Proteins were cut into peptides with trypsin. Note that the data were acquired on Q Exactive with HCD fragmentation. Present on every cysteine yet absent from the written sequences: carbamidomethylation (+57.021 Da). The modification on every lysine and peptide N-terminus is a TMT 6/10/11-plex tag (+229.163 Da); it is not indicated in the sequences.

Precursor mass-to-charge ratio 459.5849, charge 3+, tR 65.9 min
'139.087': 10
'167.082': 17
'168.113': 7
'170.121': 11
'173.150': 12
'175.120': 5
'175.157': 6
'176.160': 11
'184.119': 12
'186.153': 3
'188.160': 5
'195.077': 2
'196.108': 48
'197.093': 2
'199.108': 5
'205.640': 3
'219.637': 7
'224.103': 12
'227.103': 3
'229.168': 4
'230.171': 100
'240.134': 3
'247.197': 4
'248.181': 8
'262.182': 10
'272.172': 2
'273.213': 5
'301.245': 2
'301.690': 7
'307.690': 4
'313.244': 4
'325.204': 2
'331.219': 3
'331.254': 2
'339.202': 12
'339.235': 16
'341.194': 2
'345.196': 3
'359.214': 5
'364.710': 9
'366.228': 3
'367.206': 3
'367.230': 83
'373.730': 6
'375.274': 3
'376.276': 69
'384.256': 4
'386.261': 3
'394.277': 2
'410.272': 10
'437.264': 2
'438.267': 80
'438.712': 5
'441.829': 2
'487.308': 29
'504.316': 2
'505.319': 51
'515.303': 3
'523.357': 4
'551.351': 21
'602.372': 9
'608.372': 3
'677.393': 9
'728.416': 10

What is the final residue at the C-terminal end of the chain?
K = lysine.

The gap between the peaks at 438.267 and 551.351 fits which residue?
Subtraction gives 113.084, which matches the residue mass of leucine or isoleucine (L/I) (113.084).

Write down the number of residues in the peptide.
A total of 8 residues.

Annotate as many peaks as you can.
376.276 y1 +K, 505.319 y2 +E, 602.372 y3 +P, 301.690 y3^2, 367.230 b1 +H, 184.119 b1^2, 438.267 b2 +A, 219.637 b2^2, 551.351 b3 +L, 608.372 b4 +G, 487.308 y2-H2O, 728.416 y5-H3PO4, 364.710 y5-H3PO4^2, 677.393 b5-H3PO4, 339.202 b5-H3PO4^2, 339.235 a1, 410.272 a2, 523.357 a3, 199.108 int. PE-CO, 227.103 int. PE, 230.171 intact tag

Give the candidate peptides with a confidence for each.
HALGS[Phospho]PEK [almost certain]